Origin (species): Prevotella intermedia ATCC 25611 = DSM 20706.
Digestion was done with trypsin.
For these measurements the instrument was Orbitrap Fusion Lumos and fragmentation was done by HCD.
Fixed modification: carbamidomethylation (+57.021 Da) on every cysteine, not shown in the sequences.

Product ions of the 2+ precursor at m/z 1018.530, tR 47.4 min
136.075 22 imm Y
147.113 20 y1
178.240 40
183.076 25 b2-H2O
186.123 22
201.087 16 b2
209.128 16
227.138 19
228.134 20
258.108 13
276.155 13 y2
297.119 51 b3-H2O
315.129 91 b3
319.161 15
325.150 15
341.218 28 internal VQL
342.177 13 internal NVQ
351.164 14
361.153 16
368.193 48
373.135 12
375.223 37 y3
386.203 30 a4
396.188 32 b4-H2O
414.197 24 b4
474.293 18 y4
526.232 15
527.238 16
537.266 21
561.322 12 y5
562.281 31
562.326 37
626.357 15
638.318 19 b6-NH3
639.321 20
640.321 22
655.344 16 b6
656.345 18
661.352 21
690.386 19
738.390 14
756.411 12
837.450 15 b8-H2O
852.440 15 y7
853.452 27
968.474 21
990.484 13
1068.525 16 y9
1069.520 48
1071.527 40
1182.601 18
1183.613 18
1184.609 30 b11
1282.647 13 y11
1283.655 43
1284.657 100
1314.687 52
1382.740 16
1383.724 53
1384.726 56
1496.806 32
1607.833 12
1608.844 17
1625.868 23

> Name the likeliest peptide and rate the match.
#1 EANVQLVTLTDYQSVVEK, 99%

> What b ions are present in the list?
b2, b3, b4, b6 and b11.